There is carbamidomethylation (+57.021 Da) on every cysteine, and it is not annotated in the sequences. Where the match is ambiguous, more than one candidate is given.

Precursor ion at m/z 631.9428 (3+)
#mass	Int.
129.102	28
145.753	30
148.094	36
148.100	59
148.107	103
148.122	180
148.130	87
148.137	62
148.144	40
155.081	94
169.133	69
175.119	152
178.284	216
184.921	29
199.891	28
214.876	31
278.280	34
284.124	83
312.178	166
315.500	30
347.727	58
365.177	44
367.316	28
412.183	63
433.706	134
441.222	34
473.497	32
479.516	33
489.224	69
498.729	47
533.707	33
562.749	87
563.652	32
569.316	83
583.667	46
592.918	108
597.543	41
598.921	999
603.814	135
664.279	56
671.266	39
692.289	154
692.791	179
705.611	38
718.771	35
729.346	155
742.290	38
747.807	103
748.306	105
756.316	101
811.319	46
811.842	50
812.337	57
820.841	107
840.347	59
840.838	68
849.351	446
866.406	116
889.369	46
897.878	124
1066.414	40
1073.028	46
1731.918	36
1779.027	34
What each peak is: 155.081 int(PG); 169.133 a2; 175.119 y1; 284.124 int(PGE); 312.178 y2; 365.177 y5++; 412.183 int(PGEQ); 433.706 y6++; 441.222 y3; 489.224 y7-H2O++; 562.749 y8++; 569.316 y4; 598.921 y15+++; 692.289 y11++; 692.791 y11++ iso1; 729.346 y5; 747.807 y12-NH3++; 748.306 y12-NH3++ iso1; 756.316 y12++; 811.842 y13-H2O++; 812.337 y13-H2O++ iso1; 820.841 y13++; 840.347 y14-H2O++; 840.838 y14-NH3++; 849.351 y14++; 866.406 y6; 889.369 y15-NH3++; 897.878 y15++
Likeliest peptide: VPGEQGSDEEHCKEHR
Probability: 0.99
Other possibilities: n/a
Modifications: only the fixed ones; Elemental formula: C75H116N26O30S; Monoisotopic mass: 1892.8071 Da; Precursor mass error: -0.3 ppm; Cleavages seen: 12 of 15; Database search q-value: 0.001; Source protein: Protein timeless homolog (TIMELESS, Q9UNS1); Position in protein: 1115-1130

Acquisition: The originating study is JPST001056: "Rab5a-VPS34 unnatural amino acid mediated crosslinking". Organism: Homo sapiens. Sample details: material: SDS-PAGE gel band of crosslinked product (~126 kDa); treatment: crosslinking with Rab5a(Q79L)-GTP carrying BrCO6K at position 84; crosslinking partner: VPS34 alone. The proteins underwent trypsin digestion. What were the spectra measured on? Orbitrap Fusion Lumos.